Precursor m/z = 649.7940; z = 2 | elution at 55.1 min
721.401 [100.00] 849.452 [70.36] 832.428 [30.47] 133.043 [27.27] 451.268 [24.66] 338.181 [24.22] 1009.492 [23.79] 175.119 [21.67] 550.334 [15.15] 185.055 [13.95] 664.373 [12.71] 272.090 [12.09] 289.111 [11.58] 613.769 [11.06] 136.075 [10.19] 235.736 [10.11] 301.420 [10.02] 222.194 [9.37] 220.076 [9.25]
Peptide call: DSSC[Carbamidomethyl]QGNVIYR
Confidence: 99%
Alternative assignments: none in contention
PTMs: carbamidomethylation on C4
Elemental formula: C52H83N17O20S
Intensity explained: 86%
Bond coverage: 8 of 10
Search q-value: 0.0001
Protein match: Nucleoporin POM152 (POM152, P39685)
Residues: 899-909
Labelled peaks: 175.119: y1, 338.181: y2, 451.268: y3, 550.334: y4, 664.373: y5, 721.401: y6, 849.452: y7, 1009.492: y8, 832.428: y7-NH3, 185.055: b2-H2O, 272.090: b3-H2O, 133.043: Imm-C(cam), 136.075: Imm-Y

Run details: Source species: Saccharomyces cerevisiae. The sample: material: mitochondria. The sample was digested using trypsin. The experiment used Orbitrap Exploris 480 as its mass spectrometer.